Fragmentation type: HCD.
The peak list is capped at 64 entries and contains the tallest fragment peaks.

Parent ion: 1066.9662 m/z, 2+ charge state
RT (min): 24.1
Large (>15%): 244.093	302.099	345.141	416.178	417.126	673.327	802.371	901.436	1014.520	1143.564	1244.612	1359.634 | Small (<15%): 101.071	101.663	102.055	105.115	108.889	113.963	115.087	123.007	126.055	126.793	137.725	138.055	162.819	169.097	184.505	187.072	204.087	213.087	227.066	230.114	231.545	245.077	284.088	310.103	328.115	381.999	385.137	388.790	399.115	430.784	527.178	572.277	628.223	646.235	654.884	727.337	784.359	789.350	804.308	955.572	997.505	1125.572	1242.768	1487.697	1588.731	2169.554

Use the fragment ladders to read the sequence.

From precursor m/z 1066.9662 and charge 2+, the neutral mass comes to 2131.918 Da.

Here is the y series, read from the C-terminus and starting from water plus a proton (19.018):
y(n) 416.178: +397.160 = a gap, left open
y(n) 572.277: +156.099 = R
y(n) 673.327: +101.050 = T
y(n) 802.371: +129.044 = E
y(n) 901.436: +99.065 = V
y(n) 1014.520: +113.084 = L/I
y(n) 1143.564: +129.044 = E
y(n) 1244.612: +101.048 = T
y(n) 1359.634: +115.022 = D
y(n) 1487.697: +128.063 = Q
y(n) 1588.731: +101.034 = T
End of the y ladder to MH+: 544.19 = a gap, left open

b series, reading in from the N-terminus, initial value a proton (1.007):
b(n) 302.099: +301.092 = a gap, perhaps D + W
b(n) 417.126: +115.027 = D
b(n) 646.235: +229.109 = a gap, perhaps Q + T

Between the cleavages of b 417.126 and y 1588.731, by the precursor mass: 128.08 = Q

So far the sequence reads [301.092 Da]DQTQDTELVETR[397.160 Da], with masses in place of the unread parts. L = Leu or Ile.

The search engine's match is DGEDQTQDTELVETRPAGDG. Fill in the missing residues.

Gap 301.092 -> DGE (301.091)
Gap 397.160 -> PAGDG (397.160)
Peptide mass: 2131.914 Da (calculated).

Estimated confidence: firm, 98%
Matched peaks: 101.071 -> imm(Q); 102.055 -> imm(E); 169.097 -> int PA; 187.072 -> int GE; 227.066 -> int ED-H2O; 230.114 -> int QT; 244.093 -> int DQ; 245.077 -> int ED; 284.088 -> b3-H2O; 302.099 -> b3; 345.141 -> int DQT; 399.115 -> b4-H2O; 416.178 -> y5; 417.126 -> b4; 527.178 -> b5-H2O; 572.277 -> y6; 628.223 -> b6-H2O; 646.235 -> b6; 673.327 -> y7; 784.359 -> y8-H2O; 802.371 -> y8; 901.436 -> y9; 997.505 -> y10-NH3; 1014.520 -> y10; 1143.564 -> y11; 1244.612 -> y12; 1359.634 -> y13; 1487.697 -> y14; 1588.731 -> y15